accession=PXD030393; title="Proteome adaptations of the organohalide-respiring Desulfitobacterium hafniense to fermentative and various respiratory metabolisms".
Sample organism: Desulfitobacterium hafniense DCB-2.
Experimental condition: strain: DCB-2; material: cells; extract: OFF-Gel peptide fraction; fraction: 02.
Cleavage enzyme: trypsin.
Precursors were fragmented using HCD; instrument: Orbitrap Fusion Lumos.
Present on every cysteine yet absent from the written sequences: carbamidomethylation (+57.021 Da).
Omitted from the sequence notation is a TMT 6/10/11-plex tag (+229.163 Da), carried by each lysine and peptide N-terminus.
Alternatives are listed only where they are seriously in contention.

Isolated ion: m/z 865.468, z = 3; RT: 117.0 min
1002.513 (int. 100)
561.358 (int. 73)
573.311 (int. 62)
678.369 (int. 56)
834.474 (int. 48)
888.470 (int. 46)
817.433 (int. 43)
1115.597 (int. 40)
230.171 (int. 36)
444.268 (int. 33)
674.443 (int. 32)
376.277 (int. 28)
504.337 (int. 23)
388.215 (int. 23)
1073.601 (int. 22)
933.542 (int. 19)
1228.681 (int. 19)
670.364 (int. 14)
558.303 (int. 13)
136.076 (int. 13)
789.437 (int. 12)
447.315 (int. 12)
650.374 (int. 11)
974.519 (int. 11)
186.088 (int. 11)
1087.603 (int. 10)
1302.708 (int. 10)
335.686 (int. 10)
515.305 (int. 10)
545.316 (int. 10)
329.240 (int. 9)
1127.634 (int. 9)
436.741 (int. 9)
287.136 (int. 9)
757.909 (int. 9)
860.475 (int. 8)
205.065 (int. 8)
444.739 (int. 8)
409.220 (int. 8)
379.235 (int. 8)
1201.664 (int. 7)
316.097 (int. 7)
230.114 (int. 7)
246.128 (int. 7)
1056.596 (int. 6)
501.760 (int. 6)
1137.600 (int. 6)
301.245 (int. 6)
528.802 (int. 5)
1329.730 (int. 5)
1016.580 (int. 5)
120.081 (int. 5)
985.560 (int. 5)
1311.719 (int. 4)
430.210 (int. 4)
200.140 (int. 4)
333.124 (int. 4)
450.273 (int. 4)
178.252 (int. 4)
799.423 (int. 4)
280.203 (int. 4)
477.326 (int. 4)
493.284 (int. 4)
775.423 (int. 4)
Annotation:
y1	376.28
y2	447.32
y3	504.34
y4	561.36
y5	674.44
y6	834.47
y7	933.54
y9	1137.60
b1	329.24
b2	444.27
b3	573.31
b4	670.36
b5	817.43
b6	888.47
b7	1002.51
b8	1115.60
b9	1228.68
b10	1329.73
y8-64	1016.58
y9-64	1073.60
y10-64	1201.66
y11-64	1302.71
b5-18	799.42
b10-18	1311.72
a1	301.25
a3	545.32
a5	789.44
a6	860.48
a7	974.52
a8	1087.60
internal AN	186.09
internal GM[Oxidation]	205.07
internal TQ	230.11
internal TQG	287.14
internal QGM[Oxidation]	333.12
internal PFAN	430.21
Imm-F	120.08
whole tag	230.17
Candidates: {"VDEPFANLLTQGM[Oxidation]VCLGGAK": 0.99}
Modified residues: oxidation on M13
Elemental formula: C108[13C]8H190N26[15N]2O34S2
Intensity explained: 76%
Protein: Leucine--tRNA ligase (leuS, B8FUR3)
Location: 564-583
Observed mass: 2593.382 Da
Order taken from the database: G12-M13